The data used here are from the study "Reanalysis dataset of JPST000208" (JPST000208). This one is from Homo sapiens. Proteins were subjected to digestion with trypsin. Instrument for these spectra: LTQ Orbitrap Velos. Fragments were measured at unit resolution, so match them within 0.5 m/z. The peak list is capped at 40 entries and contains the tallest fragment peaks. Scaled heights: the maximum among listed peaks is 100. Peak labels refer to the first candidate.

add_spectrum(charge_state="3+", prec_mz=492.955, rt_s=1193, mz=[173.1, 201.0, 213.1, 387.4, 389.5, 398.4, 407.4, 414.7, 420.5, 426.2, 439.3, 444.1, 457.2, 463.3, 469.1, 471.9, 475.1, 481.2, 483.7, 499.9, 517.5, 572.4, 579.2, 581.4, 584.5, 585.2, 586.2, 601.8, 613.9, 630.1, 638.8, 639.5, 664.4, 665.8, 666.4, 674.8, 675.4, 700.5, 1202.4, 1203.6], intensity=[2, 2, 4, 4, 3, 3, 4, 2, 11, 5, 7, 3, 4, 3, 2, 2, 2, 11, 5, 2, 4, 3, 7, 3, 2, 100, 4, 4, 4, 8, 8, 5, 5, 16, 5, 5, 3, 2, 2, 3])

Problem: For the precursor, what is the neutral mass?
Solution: 1475.843 Da, which is the difference m/z − 1.00728 multiplied by 3.

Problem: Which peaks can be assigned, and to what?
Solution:
664.4 y5
389.5 y6^2+ +L
581.4 y9^2+ +KQK
638.8 y10^2+ +D
201.0 b2 +AE
700.5 b6
407.4 b7^2+ +L
471.9 b8^2+ +E
601.8 b10^2+ +FL
665.8 b11^2+ +K
630.1 y10-H2O^2+
420.5 y10-H2O^3+
173.1 a2

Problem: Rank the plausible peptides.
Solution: AEDKQKLEFLKK [99%]

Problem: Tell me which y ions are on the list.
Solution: y5, y6, y9 and y10.

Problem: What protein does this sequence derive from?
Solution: Transmembrane 9 superfamily member 2 (TM9SF2, Q99805), residues 133 to 144.